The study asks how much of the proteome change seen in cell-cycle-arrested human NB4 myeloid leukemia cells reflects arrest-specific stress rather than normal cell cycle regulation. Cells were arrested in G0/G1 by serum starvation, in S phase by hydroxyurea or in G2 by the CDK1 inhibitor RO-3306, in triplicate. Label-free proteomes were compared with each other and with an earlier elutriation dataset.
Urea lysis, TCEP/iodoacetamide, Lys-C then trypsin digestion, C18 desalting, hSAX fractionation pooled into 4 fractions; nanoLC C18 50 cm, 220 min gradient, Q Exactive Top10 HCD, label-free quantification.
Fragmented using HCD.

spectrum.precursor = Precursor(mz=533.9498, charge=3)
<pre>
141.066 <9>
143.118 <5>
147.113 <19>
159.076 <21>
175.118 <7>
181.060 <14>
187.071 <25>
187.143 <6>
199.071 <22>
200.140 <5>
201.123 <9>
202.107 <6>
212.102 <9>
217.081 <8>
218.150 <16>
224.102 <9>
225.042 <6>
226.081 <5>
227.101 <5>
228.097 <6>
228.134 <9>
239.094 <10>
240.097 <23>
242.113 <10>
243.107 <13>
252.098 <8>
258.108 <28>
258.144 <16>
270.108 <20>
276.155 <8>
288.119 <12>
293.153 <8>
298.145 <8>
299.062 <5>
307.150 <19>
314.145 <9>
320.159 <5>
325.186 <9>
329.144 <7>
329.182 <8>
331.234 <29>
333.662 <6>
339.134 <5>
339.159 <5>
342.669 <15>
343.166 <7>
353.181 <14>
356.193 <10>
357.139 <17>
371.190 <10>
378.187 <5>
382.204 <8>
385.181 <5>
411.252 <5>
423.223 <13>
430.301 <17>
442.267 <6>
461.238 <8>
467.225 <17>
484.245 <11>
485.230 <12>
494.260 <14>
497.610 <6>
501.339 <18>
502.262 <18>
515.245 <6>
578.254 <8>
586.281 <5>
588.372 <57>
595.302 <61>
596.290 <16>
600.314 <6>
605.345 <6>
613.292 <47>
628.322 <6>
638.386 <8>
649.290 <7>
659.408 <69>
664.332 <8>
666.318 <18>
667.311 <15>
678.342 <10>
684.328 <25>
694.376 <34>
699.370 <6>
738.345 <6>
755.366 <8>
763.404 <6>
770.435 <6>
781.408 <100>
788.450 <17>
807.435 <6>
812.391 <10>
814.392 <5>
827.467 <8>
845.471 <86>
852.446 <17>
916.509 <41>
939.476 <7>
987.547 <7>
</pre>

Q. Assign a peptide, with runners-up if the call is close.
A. EQINQAAGEASAVLAK
Confidence: high, 99%
Next best: n/a

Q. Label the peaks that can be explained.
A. 147.11: y1, 218.15: y2, 331.23: y3, 430.30: y4, 501.34: y5, 588.37: y6, 659.41: y7, 788.45: y8, 845.47: y9, 916.51: y10, 987.55: y11, 258.11: b2, 371.19: b3, 485.23: b4, 613.29: b5, 684.33: b6, 755.37: b7, 812.39: b8, 200.14: y2-H2O, 201.12: y2-NH3, 770.44: y8-H2O, 827.47: y9-H2O, 240.10: b2-H2O, 353.18: b3-H2O, 467.23: b4-H2O, 666.32: b6-H2O, 738.35: b7-NH3, 141.07: internal-AS-H2O, 159.08: internal-AS, 187.07: internal-GE, 228.13: internal-IN, 243.11: internal-NQ, 258.14: internal-SAV, 270.11: internal-EAS-H2O, 288.12: internal-EAS, 314.15: internal-NQA, 329.14: internal-AAGE, 329.18: internal-ASAV, 356.19: internal-QIN, 385.18: internal-NQAA

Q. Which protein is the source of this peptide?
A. Stomatin-like protein 2, mitochondrial (STOML2, Q9UJZ1), residues 235 to 250.